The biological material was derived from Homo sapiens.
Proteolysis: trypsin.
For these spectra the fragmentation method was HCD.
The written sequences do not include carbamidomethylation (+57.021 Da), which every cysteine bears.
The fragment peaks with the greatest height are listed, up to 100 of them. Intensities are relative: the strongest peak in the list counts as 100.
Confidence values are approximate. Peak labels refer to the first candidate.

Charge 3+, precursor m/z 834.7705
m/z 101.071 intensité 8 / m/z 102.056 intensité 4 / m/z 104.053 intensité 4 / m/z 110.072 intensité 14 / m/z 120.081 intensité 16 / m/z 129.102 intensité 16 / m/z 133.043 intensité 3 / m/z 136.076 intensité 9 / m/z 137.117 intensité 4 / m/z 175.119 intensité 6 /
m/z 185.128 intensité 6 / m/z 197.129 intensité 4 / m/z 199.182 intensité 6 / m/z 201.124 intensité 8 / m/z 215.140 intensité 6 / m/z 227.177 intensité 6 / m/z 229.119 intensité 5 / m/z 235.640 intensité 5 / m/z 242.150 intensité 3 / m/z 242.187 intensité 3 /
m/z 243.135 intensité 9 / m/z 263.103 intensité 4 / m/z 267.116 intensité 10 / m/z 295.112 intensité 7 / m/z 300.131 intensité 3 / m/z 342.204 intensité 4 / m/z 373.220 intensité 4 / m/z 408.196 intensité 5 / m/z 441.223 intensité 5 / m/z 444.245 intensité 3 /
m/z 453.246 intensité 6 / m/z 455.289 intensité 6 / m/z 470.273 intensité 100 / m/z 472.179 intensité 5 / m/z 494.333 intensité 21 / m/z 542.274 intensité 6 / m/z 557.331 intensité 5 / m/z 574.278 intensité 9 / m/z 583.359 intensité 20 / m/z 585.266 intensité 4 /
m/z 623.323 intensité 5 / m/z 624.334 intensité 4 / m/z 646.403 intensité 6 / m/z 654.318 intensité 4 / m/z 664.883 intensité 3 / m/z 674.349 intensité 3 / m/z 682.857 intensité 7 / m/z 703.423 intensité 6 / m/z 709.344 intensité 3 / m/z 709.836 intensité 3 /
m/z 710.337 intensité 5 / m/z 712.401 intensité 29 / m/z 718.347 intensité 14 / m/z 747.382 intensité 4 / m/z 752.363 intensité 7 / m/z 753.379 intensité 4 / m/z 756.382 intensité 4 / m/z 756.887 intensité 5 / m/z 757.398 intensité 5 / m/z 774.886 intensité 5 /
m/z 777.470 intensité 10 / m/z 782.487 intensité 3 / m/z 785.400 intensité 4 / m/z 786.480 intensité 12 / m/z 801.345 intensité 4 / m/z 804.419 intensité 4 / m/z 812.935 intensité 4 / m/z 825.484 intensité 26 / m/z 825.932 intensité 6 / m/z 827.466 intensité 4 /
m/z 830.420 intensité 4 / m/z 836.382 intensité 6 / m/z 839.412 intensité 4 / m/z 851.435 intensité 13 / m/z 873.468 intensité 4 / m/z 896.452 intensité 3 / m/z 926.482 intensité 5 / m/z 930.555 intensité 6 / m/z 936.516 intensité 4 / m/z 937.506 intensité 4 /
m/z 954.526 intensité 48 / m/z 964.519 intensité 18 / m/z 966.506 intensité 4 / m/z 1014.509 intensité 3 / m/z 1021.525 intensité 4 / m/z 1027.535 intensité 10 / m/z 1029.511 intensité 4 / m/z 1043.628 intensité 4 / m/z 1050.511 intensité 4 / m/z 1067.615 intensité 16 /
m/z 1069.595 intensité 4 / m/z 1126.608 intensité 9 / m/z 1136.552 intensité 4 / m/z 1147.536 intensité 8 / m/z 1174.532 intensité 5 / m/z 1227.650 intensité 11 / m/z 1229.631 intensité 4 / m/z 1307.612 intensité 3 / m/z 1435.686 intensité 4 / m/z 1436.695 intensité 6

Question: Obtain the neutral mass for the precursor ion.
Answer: 2501.290 Da, where the mass equals 3 times (m/z − 1.00728).

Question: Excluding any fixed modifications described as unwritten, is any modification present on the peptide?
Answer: Modifications to report: none.

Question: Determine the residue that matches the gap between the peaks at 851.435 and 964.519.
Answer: Subtraction gives 113.084, which matches the residue mass of leucine or isoleucine (L/I) (113.084).

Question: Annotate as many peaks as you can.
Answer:
- immonium Q, 101.071
- immonium E, 102.056
- immonium M, 104.053
- immonium Y, 136.076
- y(1), 175.119
- int. EV-28, 201.124
- int. IE-28, 215.140
- int. EV, 229.119
- y(4)^2, 235.640
- int. QI, 242.150
- int. LK, 242.187
- int. IE, 243.135
- a(2), 267.116
- b(2), 295.112
- int. GNQ, 300.131
- int. EVI, 342.204
- y(3), 373.220
- b(3), 408.196
- int. KSEV, 444.245
- y(4)-17, 453.246
- y(4), 470.273
- y(5), 583.359
- b(5), 623.323
- b(12)^2, 654.318
- b(13)-18^2, 709.344
- b(13)-17^2, 709.836
- b(13)-17^2+i, 710.337
- y(6), 712.401
- b(13)^2, 718.347
- b(6), 752.363
- b(14)^2, 774.886
- y(7), 825.484
- b(15)^2, 839.412
- b(7), 851.435
- y(8)-18, 936.516
- y(8)-17, 937.506
- y(8), 954.526
- b(8), 964.519
- y(9), 1067.615
- b(13), 1435.686
- b(13)+i, 1436.695

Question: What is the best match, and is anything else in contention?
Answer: MYLKSEVIGDGNQIEIEIPPTR (prob. 0.99)